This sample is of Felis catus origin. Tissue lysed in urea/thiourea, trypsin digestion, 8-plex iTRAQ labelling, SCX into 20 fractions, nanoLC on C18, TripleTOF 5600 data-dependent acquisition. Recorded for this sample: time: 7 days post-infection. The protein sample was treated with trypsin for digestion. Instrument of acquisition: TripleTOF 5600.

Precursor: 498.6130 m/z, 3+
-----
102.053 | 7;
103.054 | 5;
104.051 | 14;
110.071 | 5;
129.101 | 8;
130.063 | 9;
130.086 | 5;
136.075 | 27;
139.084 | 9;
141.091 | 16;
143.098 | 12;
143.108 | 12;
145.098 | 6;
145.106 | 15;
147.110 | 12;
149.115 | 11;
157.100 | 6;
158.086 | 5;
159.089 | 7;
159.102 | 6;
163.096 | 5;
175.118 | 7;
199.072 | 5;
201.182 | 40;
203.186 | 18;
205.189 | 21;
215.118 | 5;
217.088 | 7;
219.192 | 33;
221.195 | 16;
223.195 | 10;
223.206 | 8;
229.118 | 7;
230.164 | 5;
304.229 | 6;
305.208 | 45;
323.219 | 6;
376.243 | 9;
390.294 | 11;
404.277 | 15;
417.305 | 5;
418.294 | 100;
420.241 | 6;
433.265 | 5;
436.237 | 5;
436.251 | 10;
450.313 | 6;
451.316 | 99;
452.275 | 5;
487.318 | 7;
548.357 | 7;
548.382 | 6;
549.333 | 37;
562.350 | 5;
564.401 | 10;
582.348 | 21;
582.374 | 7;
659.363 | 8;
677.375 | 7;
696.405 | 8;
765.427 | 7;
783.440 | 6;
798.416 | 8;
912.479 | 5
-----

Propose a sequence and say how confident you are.
  (+304.21)-IMFSEMK(+304.21) [fairly high]
  (+304.21)-LMFSEMK(+304.21) [very low]
These differ only by I and L, which have the same mass.

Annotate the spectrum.
y1+ at 451.316; y2+ at 582.348; y4+ at 798.416; b1+ at 418.294; b2+ at 549.333; b3+ at 696.405; b4+ at 783.440; b5+ at 912.479; b4-H2O+ at 765.427; a1+ at 390.294; imm(E) at 102.053; imm(M) at 104.051; tag ion at 305.208